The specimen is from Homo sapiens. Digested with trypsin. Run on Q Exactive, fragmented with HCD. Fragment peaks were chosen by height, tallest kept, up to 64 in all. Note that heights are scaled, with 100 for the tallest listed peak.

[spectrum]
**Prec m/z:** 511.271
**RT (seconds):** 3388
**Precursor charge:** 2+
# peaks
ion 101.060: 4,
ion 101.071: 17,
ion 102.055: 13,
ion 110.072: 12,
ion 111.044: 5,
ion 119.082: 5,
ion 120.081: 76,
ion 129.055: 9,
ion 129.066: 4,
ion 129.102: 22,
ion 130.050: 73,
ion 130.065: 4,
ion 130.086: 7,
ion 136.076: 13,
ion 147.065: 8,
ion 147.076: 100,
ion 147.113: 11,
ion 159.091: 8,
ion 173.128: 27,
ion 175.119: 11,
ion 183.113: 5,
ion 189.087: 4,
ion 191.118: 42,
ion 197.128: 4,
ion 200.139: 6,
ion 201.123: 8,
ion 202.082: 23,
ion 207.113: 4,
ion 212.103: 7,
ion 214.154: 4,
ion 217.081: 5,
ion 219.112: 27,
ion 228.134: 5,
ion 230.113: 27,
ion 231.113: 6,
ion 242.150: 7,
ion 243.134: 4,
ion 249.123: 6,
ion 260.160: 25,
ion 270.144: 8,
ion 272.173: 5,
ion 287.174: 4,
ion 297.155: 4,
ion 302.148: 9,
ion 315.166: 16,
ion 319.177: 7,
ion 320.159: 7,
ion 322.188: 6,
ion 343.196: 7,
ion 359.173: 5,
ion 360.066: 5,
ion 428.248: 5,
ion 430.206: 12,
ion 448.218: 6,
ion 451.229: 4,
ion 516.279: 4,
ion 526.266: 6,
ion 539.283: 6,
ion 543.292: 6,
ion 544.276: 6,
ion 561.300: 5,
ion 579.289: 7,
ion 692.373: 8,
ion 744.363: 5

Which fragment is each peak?
147.076	y1+
120.081	F immonium
130.050	y1-NH3+
191.118	a2+
230.113	int TQ
219.112	b2+
173.128	int LS-CO
260.160	y2+
202.082	int SN
101.071	Q immonium
315.166	int LSN
430.206	b4-H2O+
302.148	b3-H2O+
201.123	int LS
242.150	y2-H2O+
320.159	b3+
343.196	int TQL
212.103	int TQ-H2O
200.139	int NL-CO
543.292	b5-H2O+
249.123	int FT
231.113	int FT-H2O
544.276	b5-NH3+
448.218	b4+
228.134	int NL
428.248	int LSNL
183.113	int LS-H2O
561.300	b5+
744.363	b7-H2O+
243.134	y2-NH3+
297.155	int LSN-H2O
129.066	y1-H2O+

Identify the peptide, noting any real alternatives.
{"AFTQLSNLQ": 0.99}

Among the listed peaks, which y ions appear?
y1 and y2.

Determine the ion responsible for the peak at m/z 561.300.
At m/z 561.300: b5+, corresponding to the first 5 residues (AFTQL), charge 1+.

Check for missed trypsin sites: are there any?
Zero.

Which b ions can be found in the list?
b2, b3, b4 and b5.